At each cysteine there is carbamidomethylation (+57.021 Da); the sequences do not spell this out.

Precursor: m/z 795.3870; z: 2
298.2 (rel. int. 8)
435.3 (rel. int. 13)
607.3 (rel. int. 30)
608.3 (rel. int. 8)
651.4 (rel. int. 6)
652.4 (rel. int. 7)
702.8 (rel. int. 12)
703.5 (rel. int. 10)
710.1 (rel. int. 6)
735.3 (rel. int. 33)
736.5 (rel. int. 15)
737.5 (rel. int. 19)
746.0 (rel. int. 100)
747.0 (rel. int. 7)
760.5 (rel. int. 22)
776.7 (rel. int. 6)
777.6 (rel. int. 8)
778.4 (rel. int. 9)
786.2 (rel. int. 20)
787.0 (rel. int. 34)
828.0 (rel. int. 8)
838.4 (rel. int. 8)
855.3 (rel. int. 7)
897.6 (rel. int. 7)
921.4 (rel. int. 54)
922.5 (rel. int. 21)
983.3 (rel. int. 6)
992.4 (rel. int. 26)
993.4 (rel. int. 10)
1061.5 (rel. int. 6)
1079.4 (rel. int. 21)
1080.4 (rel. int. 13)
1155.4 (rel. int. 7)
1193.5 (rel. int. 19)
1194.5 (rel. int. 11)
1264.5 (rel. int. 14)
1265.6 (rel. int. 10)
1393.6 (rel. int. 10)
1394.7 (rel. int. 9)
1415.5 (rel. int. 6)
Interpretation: VPEANSAWQGDFIR
Est. probability: 99%
Modifications: none
Calculated monoisotopic mass: 1588.7634 Da
Error: -2.5 ppm
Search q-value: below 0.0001
Measured neutral mass: 1588.759 Da
Fragment ions: {"y3+": 435.3, "y5+": 607.3, "y6+": 735.3, "y7+": 921.4, "y8+": 992.4, "y9+": 1079.4, "y10+": 1193.5, "y11+": 1264.5, "y12+": 1393.6, "y13++": 746.0, "b8+": 855.3, "b9+": 983.3, "b11+": 1155.4, "b13+": 1415.5, "y9-H2O+": 1061.5, "b7-H2O+": 651.4, "b8-NH3+": 838.4, "a3+": 298.2, "precursor-H2O++": 786.2, "y5+ 13C": 608.3, "y7+ 13C": 922.5, "y8+ 13C": 993.4, "y9+ 13C": 1080.4, "y10+ 13C": 1194.5, "y11+ 13C": 1265.6, "y12+ 13C": 1394.7}

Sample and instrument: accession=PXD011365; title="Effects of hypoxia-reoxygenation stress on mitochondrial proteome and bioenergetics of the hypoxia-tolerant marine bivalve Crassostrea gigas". This one is from Magallana gigas. Sample conditions: material: gill mitochondria; extract: phosphoprotein-enriched mitochondrial proteins. The protease used was trypsin. Low-resolution MS/MS; allow 0.5 m/z on fragment masses.